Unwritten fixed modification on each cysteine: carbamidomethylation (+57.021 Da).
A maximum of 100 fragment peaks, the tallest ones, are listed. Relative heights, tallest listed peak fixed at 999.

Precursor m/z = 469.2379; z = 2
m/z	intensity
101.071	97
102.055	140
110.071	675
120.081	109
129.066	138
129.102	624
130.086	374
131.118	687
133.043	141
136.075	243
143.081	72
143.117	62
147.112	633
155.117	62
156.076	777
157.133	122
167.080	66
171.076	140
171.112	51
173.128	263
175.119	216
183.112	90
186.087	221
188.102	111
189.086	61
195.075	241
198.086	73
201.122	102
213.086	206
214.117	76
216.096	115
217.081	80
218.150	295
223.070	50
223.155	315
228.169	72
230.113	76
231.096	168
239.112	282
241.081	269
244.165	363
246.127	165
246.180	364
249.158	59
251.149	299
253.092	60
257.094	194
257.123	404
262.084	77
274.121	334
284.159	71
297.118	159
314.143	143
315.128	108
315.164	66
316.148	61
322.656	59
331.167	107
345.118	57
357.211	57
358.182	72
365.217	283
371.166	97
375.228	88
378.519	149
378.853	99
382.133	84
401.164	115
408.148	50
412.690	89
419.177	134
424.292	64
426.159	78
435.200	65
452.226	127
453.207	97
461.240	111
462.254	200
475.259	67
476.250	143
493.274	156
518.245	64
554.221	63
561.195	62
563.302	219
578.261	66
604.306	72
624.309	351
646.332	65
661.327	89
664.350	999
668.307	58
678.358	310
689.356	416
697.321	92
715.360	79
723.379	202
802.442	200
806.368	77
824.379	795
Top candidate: ICTTSEVK (confidence 99%)
Calculated mass: 936.4586 Da
Precursor mass error: +2.8 ppm
Matched intensity: 30%
Bonds covered: 6 of 7
Neutral mass: 936.461 Da
Peptide ends: one end was not made by the enzyme
Order taken from the database: S5-E6
Assigned peaks:
| m/z | ion |
|---|---|
| 102.055 | Imm-E |
| 129.102 | y1-H2O |
| 130.086 | y1-NH3 |
| 133.043 | Imm-C(cam) |
| 147.112 | y1 |
| 228.169 | y2-H2O |
| 246.127 | a2 |
| 246.180 | y2 |
| 274.121 | b2 |
| 316.148 | SEV internal |
| 357.211 | y3-H2O |
| 412.690 | y7 2+ |
| 419.177 | TTSE internal |
| 462.254 | y4 |
| 563.302 | y5 |
| 664.350 | y6 |
| 806.368 | y7-H2O |
| 824.379 | y7 |

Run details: Organism(s): Arabidopsis thaliana. Experimental condition: material: anthers; time: flower stage 12-15; genotype: QQS overexpression (35S:QQS-Flag); extract: anti-FLAG immunoprecipitation. Proteins were cut into peptides with trypsin. Tandem mass spectra were obtained on LTQ by means of HCD fragmentation.